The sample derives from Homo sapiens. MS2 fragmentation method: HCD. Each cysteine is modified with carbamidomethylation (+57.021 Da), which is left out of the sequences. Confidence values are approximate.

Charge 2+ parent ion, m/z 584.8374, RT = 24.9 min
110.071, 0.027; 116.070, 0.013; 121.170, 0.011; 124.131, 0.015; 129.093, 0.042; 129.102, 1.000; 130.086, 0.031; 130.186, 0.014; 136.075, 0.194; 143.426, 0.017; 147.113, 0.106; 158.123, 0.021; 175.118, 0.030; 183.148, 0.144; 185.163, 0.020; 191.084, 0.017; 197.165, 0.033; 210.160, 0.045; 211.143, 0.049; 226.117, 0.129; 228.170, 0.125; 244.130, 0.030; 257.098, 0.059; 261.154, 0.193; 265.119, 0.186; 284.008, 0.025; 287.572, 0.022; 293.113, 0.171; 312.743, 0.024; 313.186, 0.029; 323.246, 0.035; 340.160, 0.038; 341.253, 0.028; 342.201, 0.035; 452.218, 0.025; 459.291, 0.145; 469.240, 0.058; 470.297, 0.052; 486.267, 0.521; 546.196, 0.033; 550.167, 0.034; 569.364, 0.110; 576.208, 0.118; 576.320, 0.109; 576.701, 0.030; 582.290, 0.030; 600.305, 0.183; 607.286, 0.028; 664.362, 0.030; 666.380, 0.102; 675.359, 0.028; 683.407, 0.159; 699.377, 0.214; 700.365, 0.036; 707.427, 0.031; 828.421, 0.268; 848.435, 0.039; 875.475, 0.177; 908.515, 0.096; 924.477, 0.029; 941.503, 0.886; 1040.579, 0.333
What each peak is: 129.102 y1-H2O | 941.503 y8 | 486.267 y4 | 1040.579 y9 | 828.421 y7 | 699.377 y6 | 261.154 y2 | 600.305 y5 | 683.407 b6 | 226.117 int PQ | 228.170 b2 | 569.364 b5 | 576.320 prec-NH3²⁺ | 147.113 y1 | 666.380 b6-NH3 | 908.515 b8 | 469.240 y4-NH3 | 470.297 b4 | 211.143 b2-NH3 | 210.160 b2-H2O | 340.160 int NPQ | 342.201 int VLE | 323.246 b3-H2O | 130.086 y1-NH3 | 244.130 y2-NH3 | 924.477 y8-NH3 | 341.253 b3
Best hit: KVLEVNPQNK
Reliability: confident
Other candidates: none
Modifications: none | Formula: C51H89N15O16 | Calculated monoisotopic mass: 1167.6612 Da | Mass error: -0.8 ppm | Species: Homo sapiens | Precursor neutral mass: 1167.660 Da | Order not shown by the fragments: P7-Q8